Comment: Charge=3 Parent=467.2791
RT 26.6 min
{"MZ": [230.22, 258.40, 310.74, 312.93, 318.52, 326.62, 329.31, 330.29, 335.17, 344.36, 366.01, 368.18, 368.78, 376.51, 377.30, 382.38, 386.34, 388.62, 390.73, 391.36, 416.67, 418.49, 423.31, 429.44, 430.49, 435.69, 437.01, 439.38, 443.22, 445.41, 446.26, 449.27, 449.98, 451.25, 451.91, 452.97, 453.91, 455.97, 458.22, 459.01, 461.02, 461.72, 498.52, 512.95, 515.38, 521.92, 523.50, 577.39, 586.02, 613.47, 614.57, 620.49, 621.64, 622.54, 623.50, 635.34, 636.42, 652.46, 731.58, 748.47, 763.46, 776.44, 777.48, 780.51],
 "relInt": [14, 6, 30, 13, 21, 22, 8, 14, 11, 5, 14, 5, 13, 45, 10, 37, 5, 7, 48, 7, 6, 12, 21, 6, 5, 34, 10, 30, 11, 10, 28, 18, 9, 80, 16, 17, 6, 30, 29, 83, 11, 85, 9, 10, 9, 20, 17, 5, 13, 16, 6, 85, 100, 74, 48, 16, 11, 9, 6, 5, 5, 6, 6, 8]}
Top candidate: (tmt)-REHQPFK(tmt) - near certain, 99%
PTMs: a TMT 6/10/11-plex tag on the N-terminus and a TMT 6/10/11-plex tag on K7
Chemical formula: C58[13C]8H104N16[15N]2O15
Theoretical neutral mass: 1398.8138 Da
Intensity explained: 27%
Protein: RNA ligase 1 (RLIG1, Q8N999)
Location: 27-33
Observed mass: 1398.815 Da
Residues the ladder does not order: none
Peaks accounted for:
- 258.40: b2^2
- 376.51: y1
- 386.34: b1
- 390.73: b4^2
- 439.38: b5^2
- 461.72: prec-H2O^3
- 512.95: b6^2
- 515.38: b2
- 523.50: y2
- 620.49: y3
- 652.46: b3
- 731.58: y4-NH3
- 748.47: y4
- 780.51: b4

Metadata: The material is from Homo sapiens. Proteolysis was carried out with trypsin. Instrument: Orbitrap Fusion Lumos; fragmentation: CID. Expect fragment mass errors of up to 0.5 m/z.